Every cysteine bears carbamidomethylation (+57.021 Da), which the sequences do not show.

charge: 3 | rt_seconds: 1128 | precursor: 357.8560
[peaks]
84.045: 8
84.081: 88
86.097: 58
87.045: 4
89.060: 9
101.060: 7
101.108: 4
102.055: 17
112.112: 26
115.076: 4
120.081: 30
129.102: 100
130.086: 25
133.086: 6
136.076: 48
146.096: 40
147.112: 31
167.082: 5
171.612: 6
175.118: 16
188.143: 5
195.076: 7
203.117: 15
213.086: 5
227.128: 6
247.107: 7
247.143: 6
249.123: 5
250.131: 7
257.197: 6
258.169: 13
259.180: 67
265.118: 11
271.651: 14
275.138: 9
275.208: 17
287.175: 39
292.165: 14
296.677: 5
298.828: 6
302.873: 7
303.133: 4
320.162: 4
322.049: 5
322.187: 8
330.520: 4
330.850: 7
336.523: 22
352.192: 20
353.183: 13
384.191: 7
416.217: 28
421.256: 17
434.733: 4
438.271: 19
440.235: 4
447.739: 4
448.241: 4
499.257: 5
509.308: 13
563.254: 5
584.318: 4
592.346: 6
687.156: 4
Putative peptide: [Delta:H(2)C(2)]-LFEM[Oxidation]AYKK, 90%
Calculated monoisotopic mass: 1070.5471 Da; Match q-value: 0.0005; Protein's organism: Mus musculus; Precursor neutral mass: 1070.546 Da
Fragment annotation: y1 147.112; y2 275.208; y3 438.271; y4 509.308; b2 287.175; b3 416.217; b4 563.254; y1-H2O 129.102; y1-NH3 130.086; y2-H2O 257.197; y5-CH4SO 592.346; y5-NH3^2 320.162; y6-H2O^2 384.191; b4-CH4SO 499.257; a1 112.112; a2 259.180; p-CH4SO^3 336.523; internal YK 292.165; E-H2O immonium 84.045; K-NH3 immonium 84.081; L/I immonium 86.097; K immonium 101.108; E immonium 102.055; F immonium 120.081; Y immonium 136.076

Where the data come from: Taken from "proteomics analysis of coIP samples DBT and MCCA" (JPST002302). The sample was sourced from Mus musculus. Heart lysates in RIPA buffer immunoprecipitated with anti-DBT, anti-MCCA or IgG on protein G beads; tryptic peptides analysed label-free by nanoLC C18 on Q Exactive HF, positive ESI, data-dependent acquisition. Experimental condition: treatment: IgG control pull-down. The proteins underwent trypsin digestion. Precursor fragmentation: HCD.